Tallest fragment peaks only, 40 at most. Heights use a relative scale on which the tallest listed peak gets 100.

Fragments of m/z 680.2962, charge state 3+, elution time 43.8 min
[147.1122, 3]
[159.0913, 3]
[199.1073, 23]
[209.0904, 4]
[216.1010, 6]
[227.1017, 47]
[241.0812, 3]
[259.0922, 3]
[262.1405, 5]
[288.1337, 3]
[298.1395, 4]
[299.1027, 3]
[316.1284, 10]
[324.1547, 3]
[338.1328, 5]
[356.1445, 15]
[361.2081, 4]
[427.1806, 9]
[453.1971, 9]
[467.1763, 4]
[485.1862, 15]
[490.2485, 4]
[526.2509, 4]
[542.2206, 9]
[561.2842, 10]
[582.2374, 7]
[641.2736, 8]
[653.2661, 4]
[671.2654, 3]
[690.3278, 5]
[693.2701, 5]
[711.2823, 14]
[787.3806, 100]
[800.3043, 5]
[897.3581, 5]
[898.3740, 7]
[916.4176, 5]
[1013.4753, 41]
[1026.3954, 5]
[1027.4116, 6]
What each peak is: y1 +K 147.11, y2 +D 262.14, y3 +V 361.21, y4 +E 490.25, y5 +A 561.28, y6 +E 690.33, y7 +P 787.38, y8 +E 916.42, y9 +P 1013.48, b2 +WE 316.13, b4 +PE 542.22, b7 +PEE 897.36, b8 +E 1026.40, a2 288.13, internal-EP-CO 199.11, internal-EP-H2O 209.09, internal-EP 227.10, internal-EE-H2O 241.08, internal-EE 259.09, internal-PEA 298.14, internal-PEP 324.15, internal-EPE-H2O 338.13, internal-EPE 356.14, internal-EPEA 427.18, internal-EPEP 453.20, internal-EPEE 485.19, internal-PEAEV 526.25, internal-PEPEE 582.24, internal-PEAEVD 641.27, internal-PEPEEE 711.28, W immonium 159.09
First choice: WEPEPEEEPEPEAEVDK (almost certain, 99%)
Modified residues: none
Monoisotopic mass: 2037.8691 Da
Explained intensity: 90%
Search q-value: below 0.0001
Precursor neutral mass: 2037.867 Da

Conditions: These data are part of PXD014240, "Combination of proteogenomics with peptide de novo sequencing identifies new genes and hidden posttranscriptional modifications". Sample: Sordaria macrospora. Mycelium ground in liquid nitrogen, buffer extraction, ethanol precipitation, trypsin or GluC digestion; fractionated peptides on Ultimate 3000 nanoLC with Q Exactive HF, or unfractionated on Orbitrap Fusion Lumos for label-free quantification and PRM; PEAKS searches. Peptides were produced with trypsin as the protease.